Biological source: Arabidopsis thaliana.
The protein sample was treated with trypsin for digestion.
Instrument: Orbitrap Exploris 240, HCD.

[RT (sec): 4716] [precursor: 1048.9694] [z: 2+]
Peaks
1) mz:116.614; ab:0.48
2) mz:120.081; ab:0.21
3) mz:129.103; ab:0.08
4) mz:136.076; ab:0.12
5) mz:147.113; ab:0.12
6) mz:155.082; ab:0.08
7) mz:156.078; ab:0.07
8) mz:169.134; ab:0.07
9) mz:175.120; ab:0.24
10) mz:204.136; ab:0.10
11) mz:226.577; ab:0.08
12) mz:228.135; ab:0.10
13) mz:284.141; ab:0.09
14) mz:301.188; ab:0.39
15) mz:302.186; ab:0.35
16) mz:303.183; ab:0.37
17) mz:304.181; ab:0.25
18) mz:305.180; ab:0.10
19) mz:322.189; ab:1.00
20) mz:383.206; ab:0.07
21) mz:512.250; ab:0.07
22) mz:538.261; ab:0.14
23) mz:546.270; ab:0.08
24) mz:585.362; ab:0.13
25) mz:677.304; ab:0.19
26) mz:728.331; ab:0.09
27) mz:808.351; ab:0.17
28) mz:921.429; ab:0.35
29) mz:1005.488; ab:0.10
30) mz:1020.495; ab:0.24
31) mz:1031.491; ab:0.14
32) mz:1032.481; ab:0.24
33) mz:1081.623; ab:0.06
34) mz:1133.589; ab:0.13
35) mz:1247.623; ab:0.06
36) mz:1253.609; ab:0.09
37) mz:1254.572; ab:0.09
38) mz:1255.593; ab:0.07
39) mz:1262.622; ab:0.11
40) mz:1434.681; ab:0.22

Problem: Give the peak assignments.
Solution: 175.120 (y1); 546.270 (y4); 677.304 (y5); 808.351 (y6); 921.429 (y7); 1020.495 (y8); 1133.589 (y9); 1262.622 (y10); 1434.681 (y12); 129.103 (a2); 120.081 (immonium F)

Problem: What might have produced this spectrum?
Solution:
1. VGEDDFGDELVLMMNQER: confident

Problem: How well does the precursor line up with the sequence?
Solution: We calculate m/z 1048.9668, so the error is +2.5 ppm.

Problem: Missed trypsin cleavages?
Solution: Zero missed sites.

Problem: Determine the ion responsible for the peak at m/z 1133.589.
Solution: The ion y9 accounts for m/z 1133.589: the last 9 residues (LVLMMNQER), charge 1+.

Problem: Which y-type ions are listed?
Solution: y1, y4, y5, y6, y7, y8, y9, y10 and y12.